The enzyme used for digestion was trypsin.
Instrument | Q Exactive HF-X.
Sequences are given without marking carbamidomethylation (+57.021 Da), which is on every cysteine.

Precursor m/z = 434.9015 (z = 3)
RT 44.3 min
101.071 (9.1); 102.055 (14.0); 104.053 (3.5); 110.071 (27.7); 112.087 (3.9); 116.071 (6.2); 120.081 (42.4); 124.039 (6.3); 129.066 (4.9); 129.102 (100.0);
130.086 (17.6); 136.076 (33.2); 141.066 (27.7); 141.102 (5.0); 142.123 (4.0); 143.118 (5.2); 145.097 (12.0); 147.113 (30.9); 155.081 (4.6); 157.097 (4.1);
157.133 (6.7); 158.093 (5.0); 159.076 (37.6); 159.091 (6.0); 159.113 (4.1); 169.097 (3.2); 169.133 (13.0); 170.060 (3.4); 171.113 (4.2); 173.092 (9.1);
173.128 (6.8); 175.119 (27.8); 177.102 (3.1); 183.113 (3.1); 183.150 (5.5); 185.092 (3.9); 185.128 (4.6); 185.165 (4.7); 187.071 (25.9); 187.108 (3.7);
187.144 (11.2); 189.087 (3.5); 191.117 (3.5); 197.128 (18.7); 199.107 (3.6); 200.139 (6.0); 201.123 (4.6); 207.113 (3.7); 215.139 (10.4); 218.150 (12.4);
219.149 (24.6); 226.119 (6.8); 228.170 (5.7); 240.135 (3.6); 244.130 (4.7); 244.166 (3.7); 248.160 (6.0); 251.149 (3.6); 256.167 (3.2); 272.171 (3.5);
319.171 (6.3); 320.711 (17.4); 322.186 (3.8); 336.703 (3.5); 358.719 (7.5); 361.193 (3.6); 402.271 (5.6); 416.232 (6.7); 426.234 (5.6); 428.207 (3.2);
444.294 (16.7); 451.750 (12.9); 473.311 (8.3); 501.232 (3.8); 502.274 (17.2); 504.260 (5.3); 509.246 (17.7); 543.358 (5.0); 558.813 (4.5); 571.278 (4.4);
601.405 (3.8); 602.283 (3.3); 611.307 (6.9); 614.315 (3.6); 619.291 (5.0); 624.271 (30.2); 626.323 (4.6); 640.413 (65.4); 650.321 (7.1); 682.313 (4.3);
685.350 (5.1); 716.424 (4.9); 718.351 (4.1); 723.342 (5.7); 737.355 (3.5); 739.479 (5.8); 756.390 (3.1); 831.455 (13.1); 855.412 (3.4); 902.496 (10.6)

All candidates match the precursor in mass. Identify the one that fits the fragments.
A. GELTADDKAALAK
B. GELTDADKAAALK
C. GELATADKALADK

A
Series b and y, matched ions: 14 for A, 11 for B and 6 for C.

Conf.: firm
Labelled peaks:
147.113	y(1)
218.150	y(2)
402.271	y(4)
473.311	y(5)
601.405	y(6)
716.424	y(7)
358.719	y(7)^2+
831.455	y(8)
416.232	y(8)^2+
902.496	y(9)
451.750	y(9)^2+
502.274	y(10)^2+
558.813	y(11)^2+
187.071	b(2)
129.102	y(1)-H2O
130.086	y(1)-NH3
200.139	y(2)-H2O
201.123	y(2)-NH3
159.076	a(2)
256.167	int AAL
102.055	E immonium